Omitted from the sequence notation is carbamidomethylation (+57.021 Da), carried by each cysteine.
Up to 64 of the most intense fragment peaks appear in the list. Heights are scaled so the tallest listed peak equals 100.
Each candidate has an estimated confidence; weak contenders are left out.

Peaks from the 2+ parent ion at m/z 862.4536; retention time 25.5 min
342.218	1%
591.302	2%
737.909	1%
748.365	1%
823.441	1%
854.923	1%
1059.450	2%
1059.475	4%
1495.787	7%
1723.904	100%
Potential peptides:
1. VEPLSPAQREEEIAR - 60%
Labelled peaks:
m/z 1723.90: prec
m/z 1495.79: y13
m/z 591.30: y10-NH3²⁺
m/z 342.22: y3-NH3

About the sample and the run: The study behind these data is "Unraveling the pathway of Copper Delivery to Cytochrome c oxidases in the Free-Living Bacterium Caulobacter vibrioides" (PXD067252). Sample from Caulobacter vibrioides NA1000. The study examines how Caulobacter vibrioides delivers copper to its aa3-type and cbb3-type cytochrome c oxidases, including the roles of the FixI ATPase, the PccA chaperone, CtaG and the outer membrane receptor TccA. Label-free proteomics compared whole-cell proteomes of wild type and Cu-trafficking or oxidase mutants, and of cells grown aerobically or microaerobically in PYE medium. Sample details: strain: NA1000; material: whole cells. Enzyme: trypsin. Instrument of acquisition: timsTOF Pro.